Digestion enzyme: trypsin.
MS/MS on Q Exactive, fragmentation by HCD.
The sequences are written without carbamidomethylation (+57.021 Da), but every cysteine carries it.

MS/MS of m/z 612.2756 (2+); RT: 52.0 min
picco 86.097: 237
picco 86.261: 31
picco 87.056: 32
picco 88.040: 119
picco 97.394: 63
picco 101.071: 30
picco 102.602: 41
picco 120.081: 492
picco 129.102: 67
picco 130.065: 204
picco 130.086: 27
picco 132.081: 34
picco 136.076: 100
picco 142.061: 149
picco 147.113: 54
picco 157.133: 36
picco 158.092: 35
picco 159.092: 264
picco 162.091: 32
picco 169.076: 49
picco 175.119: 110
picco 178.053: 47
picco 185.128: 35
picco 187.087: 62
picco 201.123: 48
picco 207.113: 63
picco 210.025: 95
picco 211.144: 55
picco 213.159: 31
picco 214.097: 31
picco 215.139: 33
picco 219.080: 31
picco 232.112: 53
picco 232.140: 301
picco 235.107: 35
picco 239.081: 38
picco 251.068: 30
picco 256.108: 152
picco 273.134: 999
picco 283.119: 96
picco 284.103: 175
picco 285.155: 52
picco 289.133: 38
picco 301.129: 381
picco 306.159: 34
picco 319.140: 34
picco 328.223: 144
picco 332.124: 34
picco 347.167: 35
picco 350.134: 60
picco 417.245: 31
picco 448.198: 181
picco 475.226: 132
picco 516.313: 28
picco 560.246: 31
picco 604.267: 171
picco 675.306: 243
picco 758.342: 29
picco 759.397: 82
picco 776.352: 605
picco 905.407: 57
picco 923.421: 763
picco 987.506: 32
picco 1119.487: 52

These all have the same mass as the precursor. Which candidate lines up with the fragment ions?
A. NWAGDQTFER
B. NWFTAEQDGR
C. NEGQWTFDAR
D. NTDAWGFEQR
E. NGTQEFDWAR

Answer: B
Matching the b and y ions to the spectrum gives 3 for A, 10 for B, 2 for C, 1 for D and 1 for E.

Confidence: 0.99
Ions assigned:
273.134	a2
923.421	y8
776.352	y7
120.081	imm(F)
301.129	b2
232.140	y2
159.092	imm(W)
675.306	y6
448.198	b3
284.103	b2-NH3
604.267	y5
475.226	y4
88.040	imm(D)
175.119	y1
283.119	b2-H2O
905.407	y8-H2O
347.167	y3
158.092	y1-NH3
87.056	a1
101.071	imm(Q)
758.342	y7-H2O